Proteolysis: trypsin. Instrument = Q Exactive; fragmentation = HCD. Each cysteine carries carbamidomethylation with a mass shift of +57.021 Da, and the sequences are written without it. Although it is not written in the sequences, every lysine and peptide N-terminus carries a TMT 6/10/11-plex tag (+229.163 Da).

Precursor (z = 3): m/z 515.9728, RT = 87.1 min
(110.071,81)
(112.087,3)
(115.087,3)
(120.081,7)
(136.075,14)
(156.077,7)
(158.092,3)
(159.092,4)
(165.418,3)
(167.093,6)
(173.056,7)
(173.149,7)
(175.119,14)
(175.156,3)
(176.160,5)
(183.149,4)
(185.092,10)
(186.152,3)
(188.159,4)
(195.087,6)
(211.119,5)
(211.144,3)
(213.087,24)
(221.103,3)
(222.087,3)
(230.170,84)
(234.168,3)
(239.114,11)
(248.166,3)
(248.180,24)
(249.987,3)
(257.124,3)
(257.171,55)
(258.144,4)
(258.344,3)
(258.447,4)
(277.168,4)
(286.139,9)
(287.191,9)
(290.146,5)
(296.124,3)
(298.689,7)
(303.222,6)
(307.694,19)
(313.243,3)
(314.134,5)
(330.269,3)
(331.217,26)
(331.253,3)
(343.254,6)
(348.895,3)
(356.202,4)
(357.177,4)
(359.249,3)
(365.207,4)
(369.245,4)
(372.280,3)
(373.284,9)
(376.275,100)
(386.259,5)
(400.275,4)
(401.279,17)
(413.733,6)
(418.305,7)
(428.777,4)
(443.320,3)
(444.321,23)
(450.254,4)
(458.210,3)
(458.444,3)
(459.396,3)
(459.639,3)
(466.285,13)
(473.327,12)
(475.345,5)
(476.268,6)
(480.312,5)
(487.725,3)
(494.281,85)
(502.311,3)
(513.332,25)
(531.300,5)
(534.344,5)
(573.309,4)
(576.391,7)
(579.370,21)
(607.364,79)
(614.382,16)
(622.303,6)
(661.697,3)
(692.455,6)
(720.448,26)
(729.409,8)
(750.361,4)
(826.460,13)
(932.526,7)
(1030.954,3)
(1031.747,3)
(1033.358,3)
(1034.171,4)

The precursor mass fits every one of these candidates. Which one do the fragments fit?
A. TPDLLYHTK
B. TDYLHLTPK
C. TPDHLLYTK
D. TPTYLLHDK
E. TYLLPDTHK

It is E, TYLLPDTHK. Matched b and y ions per candidate: 6 for A, 3 for B, 3 for C, 2 for D and 14 for E.

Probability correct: 99%
Peaks accounted for:
376.28: y1
513.33: y2
257.17: y2^2
614.38: y3
307.69: y3^2
729.41: y4
365.21: y4^2
826.46: y5
413.73: y5^2
331.22: b1
494.28: b2
607.36: b3
720.45: b4
932.53: b6
359.25: y1-17
298.69: y3-18^2
356.20: y4-18^2
476.27: b2-18
303.22: a1
466.29: a2
579.37: a3
692.46: a4
183.15: internal-LP-28
185.09: internal-PD-28
211.12: internal-TH-28
211.14: internal-LP
213.09: internal-PD
221.10: internal-TH-18
239.11: internal-TH
296.12: internal-PDT-18
314.13: internal-PDT
110.07: imm(H)
136.08: imm(Y)
230.17: cleaved tag